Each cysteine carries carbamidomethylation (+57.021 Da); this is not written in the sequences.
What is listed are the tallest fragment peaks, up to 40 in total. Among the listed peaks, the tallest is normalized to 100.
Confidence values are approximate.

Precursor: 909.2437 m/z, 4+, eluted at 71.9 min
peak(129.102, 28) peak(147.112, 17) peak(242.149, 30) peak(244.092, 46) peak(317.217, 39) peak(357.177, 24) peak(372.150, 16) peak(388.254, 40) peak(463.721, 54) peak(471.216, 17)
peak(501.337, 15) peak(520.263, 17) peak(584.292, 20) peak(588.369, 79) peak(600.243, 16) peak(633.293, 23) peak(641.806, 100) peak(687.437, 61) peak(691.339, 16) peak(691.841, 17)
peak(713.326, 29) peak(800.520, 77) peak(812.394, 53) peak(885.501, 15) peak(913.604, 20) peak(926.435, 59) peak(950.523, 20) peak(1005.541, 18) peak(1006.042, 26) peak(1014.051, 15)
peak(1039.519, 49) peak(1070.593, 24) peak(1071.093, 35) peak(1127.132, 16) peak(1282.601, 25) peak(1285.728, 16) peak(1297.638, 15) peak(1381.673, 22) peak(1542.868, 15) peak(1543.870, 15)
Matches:
1. VM(ox)DTHLVNIQDVILQENLEKEDQILVSLAGLK	almost certain
Mods: oxidation on M2
Molecular formula: C159H269N41O53S
Precursor mass error: +3.3 ppm
Matched intensity: 97%
Bond coverage: 21 of 31
From protein: TBC1 domain family member 5 (TBC1D5, Q92609)
Position in protein: 612-643
Organism: Homo sapiens
Ion assignments: 129.102 is y1-H2O; 147.112 is y1; 242.149 is internal IQ; 244.092 is internal QD; 317.217 is y3; 357.177 is internal IQD; 372.150 is internal QEN; 388.254 is y4; 463.721 is b8++; 471.216 is internal NIQD; 501.337 is y5; 520.263 is b9++; 584.292 is b10++; 588.369 is y6; 600.243 is b5; 633.293 is b11-NH3++; 641.806 is b11++; 687.437 is y7; 691.339 is b12++; 691.841 is b12++ iso1; 713.326 is b6; 800.520 is y8; 812.394 is b7; 885.501 is y16++; 913.604 is y9; 926.435 is b8; 1005.541 is y18-NH3++; 1006.042 is y18-NH3++ iso1; 1014.051 is y18++; 1039.519 is b9; 1070.593 is y19++; 1071.093 is y19++ iso1; 1127.132 is y20++; 1282.601 is b11; 1285.728 is y12; 1381.673 is b12; 1542.868 is y14; 1543.870 is y14 iso1

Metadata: Species: Homo sapiens. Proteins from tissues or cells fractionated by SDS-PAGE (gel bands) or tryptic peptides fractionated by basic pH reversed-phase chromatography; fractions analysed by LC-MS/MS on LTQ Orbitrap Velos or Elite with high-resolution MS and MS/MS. The sample: clinical group: histologically normal; time: fetal; material: testis; extract: basic reversed-phase peptide fractionation; method: basic reversed-phase fractionation, LTQ Orbitrap Elite; fraction: 17. Cleavage enzyme: trypsin. MS/MS fragmentation: HCD.